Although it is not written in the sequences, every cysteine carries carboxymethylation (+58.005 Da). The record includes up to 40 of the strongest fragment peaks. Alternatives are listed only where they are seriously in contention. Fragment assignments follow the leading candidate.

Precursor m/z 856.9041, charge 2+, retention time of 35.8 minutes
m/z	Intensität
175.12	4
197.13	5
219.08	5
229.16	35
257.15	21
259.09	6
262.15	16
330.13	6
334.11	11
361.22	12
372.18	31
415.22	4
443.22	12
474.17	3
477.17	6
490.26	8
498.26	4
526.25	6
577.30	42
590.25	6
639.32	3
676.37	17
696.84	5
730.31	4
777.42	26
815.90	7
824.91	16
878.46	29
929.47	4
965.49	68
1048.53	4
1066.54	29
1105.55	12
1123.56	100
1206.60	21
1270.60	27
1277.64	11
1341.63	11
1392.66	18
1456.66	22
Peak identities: 175.12 -> y1; 262.15 -> y2; 361.22 -> y3; 490.26 -> y4; 577.30 -> y5; 676.37 -> y6; 777.42 -> y7; 878.46 -> y8; 965.49 -> y9; 1066.54 -> y10; 1123.56 -> y11; 1270.60 -> y12; 1341.63 -> y13; 1456.66 -> y14; 257.15 -> b2; 372.18 -> b3; 443.22 -> b4; 590.25 -> b5; 1048.53 -> y10-H2O; 1105.55 -> y11-H2O; 1206.60 -> y12-CH4SO; 1277.64 -> y13-CH4SO; 1392.66 -> y14-CH4SO; 526.25 -> b5-CH4SO; 730.31 -> b7-H2O; 229.16 -> a2; 415.22 -> a4; 824.91 -> prec-CH4SO(2+); 219.08 -> int AM(ox); 259.09 -> int E(me)D; 330.13 -> int E(me)DA; 334.11 -> int DAM(ox); 477.17 -> int E(me)DAM(ox)
Proposed sequence: LE(me)DAM(ox)GTSTTVSEVSR, 90%
Elemental formula: C68H117N19O30S
Theoretical neutral mass: 1711.7934 Da
Precursor error: +0.1 ppm
Explained intensity: 95%
Protein match: Paramyosin (MEDL_24660, A0A8S3RM96)
Species: Mytilus edulis
Precursor neutral mass: 1711.794 Da

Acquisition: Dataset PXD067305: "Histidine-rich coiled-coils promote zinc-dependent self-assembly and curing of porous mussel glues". Species of origin: Mytilus edulis. enzyme=trypsin. The mass spectrometer used for acquisition was Orbitrap Fusion.